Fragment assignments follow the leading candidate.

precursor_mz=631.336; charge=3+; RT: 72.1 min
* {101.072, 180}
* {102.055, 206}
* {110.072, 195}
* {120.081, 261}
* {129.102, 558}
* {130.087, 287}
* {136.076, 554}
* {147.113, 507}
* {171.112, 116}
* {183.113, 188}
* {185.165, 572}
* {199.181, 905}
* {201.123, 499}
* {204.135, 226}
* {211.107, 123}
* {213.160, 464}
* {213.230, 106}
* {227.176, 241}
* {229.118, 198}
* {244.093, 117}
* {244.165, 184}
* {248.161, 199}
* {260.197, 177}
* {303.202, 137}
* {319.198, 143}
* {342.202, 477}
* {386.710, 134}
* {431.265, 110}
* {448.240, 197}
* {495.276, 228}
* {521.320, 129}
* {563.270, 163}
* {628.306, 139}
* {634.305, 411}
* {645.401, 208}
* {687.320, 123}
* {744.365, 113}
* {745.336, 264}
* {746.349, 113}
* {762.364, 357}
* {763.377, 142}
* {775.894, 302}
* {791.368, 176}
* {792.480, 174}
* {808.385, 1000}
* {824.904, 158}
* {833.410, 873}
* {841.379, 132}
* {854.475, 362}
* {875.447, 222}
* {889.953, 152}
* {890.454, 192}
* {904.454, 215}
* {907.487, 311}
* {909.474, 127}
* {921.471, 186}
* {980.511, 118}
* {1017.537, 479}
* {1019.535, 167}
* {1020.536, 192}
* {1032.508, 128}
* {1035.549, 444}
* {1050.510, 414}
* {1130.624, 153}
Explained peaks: 199.181 is a2, 833.410 is y14^2, 129.102 is y1-18, 136.076 is immonium Y, 147.113 is y1, 1017.537 is b8, 342.202 is b3, 634.305 is y6, 854.475 is b7, 762.364 is y7, 775.894 is y13^2, 130.087 is y1-17, 745.336 is y7-17, 227.176 is b2, 875.447 is y8, 102.055 is immonium E, 248.161 is y2, 448.240 is y4, 890.454 is y15^2 isotope, 101.072 is immonium Q, 563.270 is y5, 1130.624 is b9, 889.953 is y15^2, 319.198 is y3, 244.093 is internal NE
Peptide call: LIDLRNEYLQADEATK [0.90]
Mods: none
Chemical formula: C82H134N22O29
Intensity explained: 49%
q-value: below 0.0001
Source protein: E3 ubiquitin-protein ligase RNF14 (Rnf14, Q9JI90)
Position in protein: 358-373
Precursor neutral mass: 1890.986 Da
Residues the ladder does not order: L4-E7
Probable co-eluting peptide: EVGADFTIQVGK (2+, m/z 632.33): 204.135 is y2, 229.118 is b2, 303.202 is y3, 431.265 is y4, 907.487 is y8, 1035.549 is y10

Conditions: Sample species: Mus musculus. Recorded for this sample: strain: C57BL/10J; extract: SDS lysate, MED FASP LysC and trypsin digest. Peptides were generated by digestion with trypsin. Precursors were fragmented using HCD; instrument: Q Exactive HF.